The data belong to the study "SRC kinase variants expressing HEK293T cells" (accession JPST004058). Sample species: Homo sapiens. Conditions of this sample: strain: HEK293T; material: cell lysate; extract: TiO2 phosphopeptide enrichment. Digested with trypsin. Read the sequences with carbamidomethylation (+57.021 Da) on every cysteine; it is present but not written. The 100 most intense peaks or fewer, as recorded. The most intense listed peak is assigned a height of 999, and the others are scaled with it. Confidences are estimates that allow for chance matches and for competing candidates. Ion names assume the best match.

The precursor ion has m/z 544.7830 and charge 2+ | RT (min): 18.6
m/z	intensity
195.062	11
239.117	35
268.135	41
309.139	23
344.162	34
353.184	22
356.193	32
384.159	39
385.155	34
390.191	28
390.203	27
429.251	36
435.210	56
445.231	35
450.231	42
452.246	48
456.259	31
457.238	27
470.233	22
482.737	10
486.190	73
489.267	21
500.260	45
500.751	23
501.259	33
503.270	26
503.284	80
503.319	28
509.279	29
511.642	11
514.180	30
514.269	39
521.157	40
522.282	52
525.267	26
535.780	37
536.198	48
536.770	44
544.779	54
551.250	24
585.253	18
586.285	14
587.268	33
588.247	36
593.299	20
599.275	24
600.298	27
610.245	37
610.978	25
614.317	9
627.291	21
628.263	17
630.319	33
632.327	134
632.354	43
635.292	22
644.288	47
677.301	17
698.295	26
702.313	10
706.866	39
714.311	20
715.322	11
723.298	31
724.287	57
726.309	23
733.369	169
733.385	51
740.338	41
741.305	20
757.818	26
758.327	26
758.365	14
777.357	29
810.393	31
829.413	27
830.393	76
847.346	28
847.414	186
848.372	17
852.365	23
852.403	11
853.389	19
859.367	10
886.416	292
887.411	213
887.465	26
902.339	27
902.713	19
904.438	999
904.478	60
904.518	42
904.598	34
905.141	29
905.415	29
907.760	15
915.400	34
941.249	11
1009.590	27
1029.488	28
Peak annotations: 356.193 b4, 390.203 y3, 457.238 b5, 500.260 y9-H2O++, 500.751 y9-NH3++, 503.284 y4, 535.780 parent-H2O++, 586.285 b6, 614.317 y5-H2O, 632.327 y5, 733.369 y6, 810.393 b8-H2O, 829.413 y7-H2O, 830.393 y7-NH3, 847.414 y7, 886.416 y8-H2O, 904.438 y8
Interpretation: AIGNTELENK (0.99)
Mods: none
Chemical formula: C45H77N13O18
Monoisotopic mass: 1087.5510 Da
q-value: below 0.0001
Source protein: Exosome RNA helicase MTR4 (MTREX, P42285)
Taxon: Homo sapiens
Measured neutral mass: 1087.551 Da
Order not fixed by the main ion series: A1-I2, E8-K10